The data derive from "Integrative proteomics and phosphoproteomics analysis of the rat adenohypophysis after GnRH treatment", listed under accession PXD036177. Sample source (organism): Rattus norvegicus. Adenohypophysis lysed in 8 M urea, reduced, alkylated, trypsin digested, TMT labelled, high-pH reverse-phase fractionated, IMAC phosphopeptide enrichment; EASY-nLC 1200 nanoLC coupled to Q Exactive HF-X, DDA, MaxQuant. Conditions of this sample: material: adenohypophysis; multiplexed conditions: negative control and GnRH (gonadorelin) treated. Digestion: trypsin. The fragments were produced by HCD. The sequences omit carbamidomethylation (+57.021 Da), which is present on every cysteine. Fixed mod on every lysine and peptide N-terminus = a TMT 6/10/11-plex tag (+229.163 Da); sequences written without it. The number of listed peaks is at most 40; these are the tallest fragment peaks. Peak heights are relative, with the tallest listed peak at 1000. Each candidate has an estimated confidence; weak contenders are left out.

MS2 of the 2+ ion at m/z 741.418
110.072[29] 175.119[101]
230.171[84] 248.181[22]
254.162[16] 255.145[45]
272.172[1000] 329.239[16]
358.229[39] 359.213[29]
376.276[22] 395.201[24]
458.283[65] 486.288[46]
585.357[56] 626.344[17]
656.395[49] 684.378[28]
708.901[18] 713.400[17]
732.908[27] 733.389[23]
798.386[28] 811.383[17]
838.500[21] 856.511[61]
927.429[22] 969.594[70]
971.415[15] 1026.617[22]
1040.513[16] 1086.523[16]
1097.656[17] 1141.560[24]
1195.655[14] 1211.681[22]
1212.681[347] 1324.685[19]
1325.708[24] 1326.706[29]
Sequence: SIQEELQHLR [60%]; else ELRDLQPEPR [15%]
The fragments do not clearly separate these candidates.
Observed mass: 1480.821 Da
Fragment annotation (first sequence): y1+ at 175.12, precursor-NH3++ at 732.91, imm(H) at 110.07, intact tag at 230.17